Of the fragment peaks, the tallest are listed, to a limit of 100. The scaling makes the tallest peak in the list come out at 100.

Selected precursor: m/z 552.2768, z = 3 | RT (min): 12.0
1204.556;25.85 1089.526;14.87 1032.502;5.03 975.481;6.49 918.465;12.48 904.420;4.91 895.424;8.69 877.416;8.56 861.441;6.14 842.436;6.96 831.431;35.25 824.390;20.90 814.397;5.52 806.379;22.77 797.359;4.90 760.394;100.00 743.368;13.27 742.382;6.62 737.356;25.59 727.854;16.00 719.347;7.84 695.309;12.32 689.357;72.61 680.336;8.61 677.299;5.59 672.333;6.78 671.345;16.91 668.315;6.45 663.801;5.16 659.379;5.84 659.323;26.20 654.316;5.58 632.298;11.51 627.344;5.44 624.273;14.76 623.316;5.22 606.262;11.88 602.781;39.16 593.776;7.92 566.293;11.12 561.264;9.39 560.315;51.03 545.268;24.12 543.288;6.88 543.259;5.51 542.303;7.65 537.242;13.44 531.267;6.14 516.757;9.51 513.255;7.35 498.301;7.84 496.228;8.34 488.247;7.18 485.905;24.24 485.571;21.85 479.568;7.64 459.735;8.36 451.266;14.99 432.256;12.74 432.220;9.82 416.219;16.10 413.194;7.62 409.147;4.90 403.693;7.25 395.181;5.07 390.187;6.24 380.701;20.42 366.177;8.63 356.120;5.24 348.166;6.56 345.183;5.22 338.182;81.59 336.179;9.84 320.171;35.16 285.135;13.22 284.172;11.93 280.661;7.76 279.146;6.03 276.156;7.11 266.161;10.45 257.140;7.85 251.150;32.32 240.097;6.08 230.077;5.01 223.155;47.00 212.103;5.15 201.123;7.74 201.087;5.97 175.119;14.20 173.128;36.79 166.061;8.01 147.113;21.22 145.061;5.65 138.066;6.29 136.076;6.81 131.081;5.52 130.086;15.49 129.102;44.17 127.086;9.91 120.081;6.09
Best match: SLHIN(deam)GGGSAAEQREK
Assignment confidence: secure
Next best: none found
Mods: deamidation on N5; Formula: C67H111N23O26; Calculated monoisotopic mass: 1653.8071 Da; Error: +0.9 ppm; Share of listed intensity explained: 77%; Precursor neutral mass: 1653.809 Da; Order not fixed by the main ion series: S1-L2
Explained peaks: 760.394 y6, 338.182 b3, 689.357 y5, 560.315 y4, 223.155 internal LH-28, 129.102 y1-18, 602.781 y12^2+, 173.128 a2, 831.431 y7, 320.171 b3-18, 251.150 internal LH, 659.323 y13^2+, 1204.556 y12, 737.356 b8, 485.905 y14^3+ iso1, 545.268 y11^2+, 806.379 b9-18, 485.571 y14^3+, 147.113 y1, 824.390 b9, 380.701 y6^2+, 671.345 y5-18, 416.219 y7^2+, 727.854 y14^2+, 130.086 y1-17, 451.266 b4, 1089.526 y11, 743.368 y6-17, 432.256 y3, 918.465 y8, 566.293 b5, 336.179 y5-18^2+, 516.757 y10^2+, 895.424 b10, 366.177 internal HIN(deam), 680.336 b7, 877.416 b10-18, 459.735 y8^2+, 593.776 y12-18^2+, 719.347 b8-18, 280.661 y4^2+, 201.123 b2, 542.303 y4-18, 403.693 b9-18^2+, 488.247 y9^2+, 276.156 y2, 543.288 y4-17, 672.333 y5-17, 742.382 y6-18, 975.481 y9, 201.087 internal AE, 145.061 internal GS, 814.397 y7-17, 345.183 y5^2+, 623.316 b6, 1032.502 y10, 230.077 internal N(deam)GG

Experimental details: The sample originates from Homo sapiens. Digestion of the proteins employed trypsin. For these spectra the fragmentation method was HCD.